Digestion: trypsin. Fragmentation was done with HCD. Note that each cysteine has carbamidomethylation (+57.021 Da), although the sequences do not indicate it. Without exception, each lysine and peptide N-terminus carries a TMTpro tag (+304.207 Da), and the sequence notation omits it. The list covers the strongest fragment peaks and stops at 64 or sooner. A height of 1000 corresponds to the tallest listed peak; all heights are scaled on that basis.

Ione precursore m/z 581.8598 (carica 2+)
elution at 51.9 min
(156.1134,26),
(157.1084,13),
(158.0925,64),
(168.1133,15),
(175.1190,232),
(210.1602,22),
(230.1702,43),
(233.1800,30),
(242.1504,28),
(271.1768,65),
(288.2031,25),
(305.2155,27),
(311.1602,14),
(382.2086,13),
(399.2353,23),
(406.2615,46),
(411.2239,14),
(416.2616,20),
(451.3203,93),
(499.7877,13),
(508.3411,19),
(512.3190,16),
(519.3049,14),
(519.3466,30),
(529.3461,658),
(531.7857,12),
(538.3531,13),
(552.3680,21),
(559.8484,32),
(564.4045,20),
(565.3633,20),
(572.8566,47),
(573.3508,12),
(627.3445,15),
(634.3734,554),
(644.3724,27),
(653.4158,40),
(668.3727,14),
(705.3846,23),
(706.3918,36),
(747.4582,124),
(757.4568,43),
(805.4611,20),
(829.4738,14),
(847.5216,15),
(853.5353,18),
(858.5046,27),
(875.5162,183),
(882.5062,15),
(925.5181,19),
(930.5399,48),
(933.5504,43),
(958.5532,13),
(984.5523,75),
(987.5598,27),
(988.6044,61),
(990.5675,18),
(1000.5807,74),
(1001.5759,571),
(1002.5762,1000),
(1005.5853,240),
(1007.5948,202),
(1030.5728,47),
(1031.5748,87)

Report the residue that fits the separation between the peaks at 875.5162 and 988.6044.
Observed 113.0882, residue mass 113.0841, matched to leucine or isoleucine (L/I).

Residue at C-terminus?
Arginine, i.e. R.

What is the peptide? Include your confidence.
TLDIQLR
Match confidence: 0.99
Alternatives: none in contention

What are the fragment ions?
157.1084 y1-H2O; 158.0925 y1-NH3; 175.1190 y1; 242.1504 int IQ; 271.1768 y2-NH3; 288.2031 y2; 305.2155 whole tag; 399.2353 y3-NH3; 406.2615 b1; 416.2616 y3; 512.3190 y4-NH3; 519.3466 b2; 529.3461 y4; 572.8566 p-H2O^2; 573.3508 p-NH3^2; 627.3445 y5-NH3; 634.3734 b3; 644.3724 y5; 747.4582 b4; 757.4568 y6; 847.5216 a5; 875.5162 b5; 988.6044 b6

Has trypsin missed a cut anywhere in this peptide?
No site was missed.

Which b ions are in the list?
b1, b2, b3, b4, b5 and b6.